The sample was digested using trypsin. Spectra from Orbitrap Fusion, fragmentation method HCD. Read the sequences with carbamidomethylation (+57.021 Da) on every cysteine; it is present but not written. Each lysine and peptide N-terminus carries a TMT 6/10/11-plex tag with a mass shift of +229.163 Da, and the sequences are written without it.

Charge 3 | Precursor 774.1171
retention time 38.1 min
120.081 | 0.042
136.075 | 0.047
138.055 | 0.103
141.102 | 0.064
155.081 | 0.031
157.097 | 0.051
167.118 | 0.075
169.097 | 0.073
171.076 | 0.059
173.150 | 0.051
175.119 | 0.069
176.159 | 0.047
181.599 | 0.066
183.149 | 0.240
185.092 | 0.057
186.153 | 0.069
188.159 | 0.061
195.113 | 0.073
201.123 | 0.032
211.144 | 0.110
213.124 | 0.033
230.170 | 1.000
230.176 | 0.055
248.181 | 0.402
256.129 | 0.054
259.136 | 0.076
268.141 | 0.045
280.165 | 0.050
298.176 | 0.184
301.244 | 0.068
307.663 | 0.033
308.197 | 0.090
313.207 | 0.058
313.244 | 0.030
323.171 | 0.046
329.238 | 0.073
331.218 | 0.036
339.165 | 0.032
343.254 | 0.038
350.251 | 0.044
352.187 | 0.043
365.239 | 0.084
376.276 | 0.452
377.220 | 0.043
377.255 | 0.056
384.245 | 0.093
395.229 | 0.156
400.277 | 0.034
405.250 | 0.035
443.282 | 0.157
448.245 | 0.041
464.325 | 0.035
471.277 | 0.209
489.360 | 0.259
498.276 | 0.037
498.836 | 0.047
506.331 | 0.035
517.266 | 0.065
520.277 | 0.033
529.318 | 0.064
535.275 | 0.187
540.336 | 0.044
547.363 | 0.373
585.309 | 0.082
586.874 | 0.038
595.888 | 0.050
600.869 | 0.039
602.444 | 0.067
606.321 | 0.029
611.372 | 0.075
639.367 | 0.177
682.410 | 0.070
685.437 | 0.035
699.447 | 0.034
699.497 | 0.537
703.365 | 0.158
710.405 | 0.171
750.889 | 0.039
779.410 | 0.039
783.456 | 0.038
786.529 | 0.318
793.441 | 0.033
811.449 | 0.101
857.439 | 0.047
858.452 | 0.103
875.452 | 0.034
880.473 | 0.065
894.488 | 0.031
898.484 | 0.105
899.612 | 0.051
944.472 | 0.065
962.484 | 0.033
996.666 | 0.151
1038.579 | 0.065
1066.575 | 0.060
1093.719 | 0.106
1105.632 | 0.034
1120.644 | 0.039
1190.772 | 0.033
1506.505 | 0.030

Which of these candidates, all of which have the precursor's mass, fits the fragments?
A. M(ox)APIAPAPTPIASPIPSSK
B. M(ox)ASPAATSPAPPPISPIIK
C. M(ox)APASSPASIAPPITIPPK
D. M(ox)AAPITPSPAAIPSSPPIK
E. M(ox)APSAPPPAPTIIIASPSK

The peptide is M(ox)ASPAATSPAPPPISPIIK (B). Count the b and y ions that match: 2 for A, 18 for B, 3 for C, 3 for D and 3 for E.

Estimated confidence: 0.99
Labelled peaks: 230.170 is intact tag, 699.497 is y4, 376.276 is y1, 547.363 is y8²⁺, 786.529 is y5, 489.360 is y2, 471.277 is b3-CH4SO, 535.275 is b3, 298.176 is int. PIS, 639.367 is b5-CH4SO, 710.405 is b6-CH4SO, 703.365 is b5, 395.229 is int. PPIS, 996.666 is y7, 1093.719 is y8, 898.484 is b8-CH4SO, 811.449 is b7-CH4SO, 384.245 is b2-CH4SO, 308.197 is int. PPI, 602.444 is y3, 944.472 is b8-H2O, 517.266 is b3-H2O, 1066.575 is b10-CH4SO, 256.129 is int. ASP, 899.612 is y6, 595.888 is y9²⁺, 280.165 is int. PIS-H2O, 857.439 is b7-H2O, 498.836 is y7²⁺, 350.251 is y4²⁺, 448.245 is b2, 405.250 is int. PPPI, 875.452 is b7, 962.484 is b8, 1190.772 is y9